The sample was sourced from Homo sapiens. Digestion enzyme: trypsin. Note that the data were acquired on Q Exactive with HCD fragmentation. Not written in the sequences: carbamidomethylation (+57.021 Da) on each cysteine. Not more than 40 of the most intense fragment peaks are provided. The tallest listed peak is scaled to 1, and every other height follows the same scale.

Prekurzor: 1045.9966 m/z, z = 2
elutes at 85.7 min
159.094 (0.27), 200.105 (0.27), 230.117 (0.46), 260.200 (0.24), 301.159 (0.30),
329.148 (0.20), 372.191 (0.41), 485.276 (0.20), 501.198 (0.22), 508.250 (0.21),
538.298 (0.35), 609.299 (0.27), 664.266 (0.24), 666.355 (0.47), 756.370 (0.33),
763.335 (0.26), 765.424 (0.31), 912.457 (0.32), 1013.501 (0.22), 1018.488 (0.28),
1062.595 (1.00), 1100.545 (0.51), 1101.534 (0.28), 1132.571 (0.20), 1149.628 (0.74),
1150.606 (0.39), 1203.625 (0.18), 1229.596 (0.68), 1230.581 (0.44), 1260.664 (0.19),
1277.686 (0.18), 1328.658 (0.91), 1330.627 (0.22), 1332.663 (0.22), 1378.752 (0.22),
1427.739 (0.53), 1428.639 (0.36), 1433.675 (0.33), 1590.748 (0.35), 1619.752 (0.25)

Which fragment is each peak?
  508.250 y4
  609.299 y5 +T
  756.370 y6 +F
  912.457 y8 +GV
  1013.501 y9 +T
  1100.545 y10 +S
  1229.596 y11 +E
  1328.658 y12 +V
  1427.739 y13 +V
  501.198 b6
  664.266 b7 +Y
  763.335 b8 +V
  200.105 AGA internal
  329.148 AGAE internal

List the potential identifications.
GDAGAEYVVESTGVFTTMEK (prob. 0.99)